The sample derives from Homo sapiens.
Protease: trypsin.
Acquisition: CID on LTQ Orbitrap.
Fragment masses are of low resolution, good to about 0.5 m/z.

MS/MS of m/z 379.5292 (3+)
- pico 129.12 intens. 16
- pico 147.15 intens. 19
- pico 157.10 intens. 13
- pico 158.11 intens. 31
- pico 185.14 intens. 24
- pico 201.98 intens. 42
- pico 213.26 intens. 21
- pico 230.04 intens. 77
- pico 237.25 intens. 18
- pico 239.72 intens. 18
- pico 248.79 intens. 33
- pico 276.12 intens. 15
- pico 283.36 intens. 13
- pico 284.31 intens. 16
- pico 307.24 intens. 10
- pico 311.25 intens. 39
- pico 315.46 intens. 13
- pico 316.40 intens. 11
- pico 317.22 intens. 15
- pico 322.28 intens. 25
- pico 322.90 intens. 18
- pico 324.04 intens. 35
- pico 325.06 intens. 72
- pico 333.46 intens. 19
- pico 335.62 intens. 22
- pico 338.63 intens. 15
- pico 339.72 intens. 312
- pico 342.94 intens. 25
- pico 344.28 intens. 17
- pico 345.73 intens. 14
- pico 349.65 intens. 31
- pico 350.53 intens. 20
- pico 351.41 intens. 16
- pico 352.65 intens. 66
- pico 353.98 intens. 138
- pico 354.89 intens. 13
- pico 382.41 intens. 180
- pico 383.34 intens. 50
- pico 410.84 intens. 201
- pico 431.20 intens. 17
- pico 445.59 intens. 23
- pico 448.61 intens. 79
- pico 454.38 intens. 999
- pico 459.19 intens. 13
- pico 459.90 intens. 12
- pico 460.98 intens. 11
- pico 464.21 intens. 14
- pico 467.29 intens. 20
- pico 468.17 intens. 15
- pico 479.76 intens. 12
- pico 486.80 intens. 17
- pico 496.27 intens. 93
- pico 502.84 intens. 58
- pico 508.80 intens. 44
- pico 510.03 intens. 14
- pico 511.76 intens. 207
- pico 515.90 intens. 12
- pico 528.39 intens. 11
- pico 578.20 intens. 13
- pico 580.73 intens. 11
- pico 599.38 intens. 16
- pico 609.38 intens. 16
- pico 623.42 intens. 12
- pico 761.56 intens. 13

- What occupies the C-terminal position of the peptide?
  Lysine (K)

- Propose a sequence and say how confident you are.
  [+57.0215]-GDSGGPLIVHK
Reliability: fairly confident, 85%
Runners-up: something unlisted, doubtful, 15%

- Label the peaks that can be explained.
  201.98,a2
230.04,b2
248.79,y4²⁺
353.98,y6²⁺
382.41,y7²⁺
410.84,y8²⁺
454.38,y9²⁺
496.27,y4
511.76,y10²⁺

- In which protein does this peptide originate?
  Complement factor B (CFB, P00751), residues 697 to 707.

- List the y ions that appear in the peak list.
  y4, y6, y7, y8, y9 and y10.

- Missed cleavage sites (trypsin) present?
  No missed sites.